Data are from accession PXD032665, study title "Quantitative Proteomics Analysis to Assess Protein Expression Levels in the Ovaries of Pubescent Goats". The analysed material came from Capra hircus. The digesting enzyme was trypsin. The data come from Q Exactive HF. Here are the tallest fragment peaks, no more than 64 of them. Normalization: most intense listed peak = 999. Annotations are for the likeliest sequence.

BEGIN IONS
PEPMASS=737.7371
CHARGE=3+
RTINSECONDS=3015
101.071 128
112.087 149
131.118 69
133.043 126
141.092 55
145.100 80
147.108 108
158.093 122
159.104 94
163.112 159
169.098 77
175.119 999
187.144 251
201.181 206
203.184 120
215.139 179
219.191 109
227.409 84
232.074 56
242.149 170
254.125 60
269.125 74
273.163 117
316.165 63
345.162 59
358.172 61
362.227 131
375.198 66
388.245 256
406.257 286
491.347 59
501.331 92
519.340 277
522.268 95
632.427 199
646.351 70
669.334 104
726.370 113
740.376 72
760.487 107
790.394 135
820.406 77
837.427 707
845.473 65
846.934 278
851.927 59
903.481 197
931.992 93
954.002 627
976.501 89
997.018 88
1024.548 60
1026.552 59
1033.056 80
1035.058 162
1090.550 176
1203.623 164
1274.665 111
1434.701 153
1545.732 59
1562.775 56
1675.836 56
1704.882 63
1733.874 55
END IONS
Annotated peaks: y1 +R = 175.119, y3 +AE = 375.198, y4 +F = 522.268, y5 +F = 669.334, y6 +A = 740.376, y7 +P = 837.427, y11^2 = 646.351, y12^2 +C(cam) = 726.370, y13^2 +Q = 790.394, y14^2 +L = 846.934, y15^2 +I = 903.481, b1 +(itraq8)-T = 406.257, b2 +I = 519.340, b3 +L = 632.427, b4 +Q = 760.487, b12^2 = 845.473, y1-NH3 = 158.093, y3-NH3 = 358.172, y7-NH3 = 820.406, y8-NH3 = 976.501, y9-NH3 = 1090.550, y10-NH3 = 1203.623, y11-NH3 = 1274.665, y12-NH3 = 1434.701, y14-NH3 = 1675.836, b2-H2O = 501.331, a2 = 491.347, int. PA = 169.098, int. C(cam)A = 232.074, int. LQ = 242.149, int. PAF = 316.165, int. C(cam)AL = 345.162, immonium Q = 101.071, immonium R-NH3 = 112.087, immonium C(cam) = 133.043
Sequence: (itraq8)-TILQC(cam)ALNRPAFFAER (99%)
Calculated mass: 2210.1937 Da
Observed mass: 2210.189 Da
Order not fixed by the main ion series: A6-R9, A14-E15